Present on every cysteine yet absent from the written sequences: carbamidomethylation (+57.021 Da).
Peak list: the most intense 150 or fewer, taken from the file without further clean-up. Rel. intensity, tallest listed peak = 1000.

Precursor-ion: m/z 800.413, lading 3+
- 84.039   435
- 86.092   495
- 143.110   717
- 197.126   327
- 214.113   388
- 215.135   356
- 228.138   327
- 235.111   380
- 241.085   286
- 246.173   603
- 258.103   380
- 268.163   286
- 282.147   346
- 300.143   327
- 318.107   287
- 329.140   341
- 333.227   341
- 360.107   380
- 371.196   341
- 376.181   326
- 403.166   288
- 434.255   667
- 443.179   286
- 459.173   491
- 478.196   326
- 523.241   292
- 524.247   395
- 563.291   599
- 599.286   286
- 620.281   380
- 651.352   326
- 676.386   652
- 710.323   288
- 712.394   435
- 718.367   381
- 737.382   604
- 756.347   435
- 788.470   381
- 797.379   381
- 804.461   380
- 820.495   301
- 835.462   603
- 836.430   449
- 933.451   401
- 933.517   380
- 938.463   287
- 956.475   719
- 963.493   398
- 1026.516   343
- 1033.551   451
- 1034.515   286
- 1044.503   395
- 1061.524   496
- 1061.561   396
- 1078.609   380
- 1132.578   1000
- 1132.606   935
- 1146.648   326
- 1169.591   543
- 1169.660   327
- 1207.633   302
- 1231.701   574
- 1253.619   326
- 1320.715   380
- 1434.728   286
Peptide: FLSQSELQTWPRTPHCVGKK
Match probability: 0.90
Formula: C107H167N31O30S | Calculated monoisotopic mass: 2398.2216 Da | Share of listed intensity explained: 12% | Bond coverage: 6 of 19 | From protein: Isoform 1 of Adhesion G protein-coupled receptor A1 (ADGRA1, Q86SQ6-1) | Neutral mass: 2398.217 Da | Order not shown by the fragments: F1-S3, Q4-S5, E6-Q8, W10-R12, T13-P14, H15-K20
Fragment ions:
  1026.516 y17^2
  563.291 b5
  933.451 b8
  1034.515 b9
  737.382 b12^2
  836.430 b14^2
  1061.524 y18-NH3^2

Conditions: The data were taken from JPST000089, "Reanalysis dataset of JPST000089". The sample is from Homo sapiens. Peptides were identified with three search engines combined by a search-engine-independent score at 1% false discovery rate. Runs appear to be repeated analyses of one cell line without experimental groups. Recorded for this sample: strain: TIG-120; material: dermal fibroblast cells. The digestion used trypsin. What were the spectra measured on? TripleTOF 5600.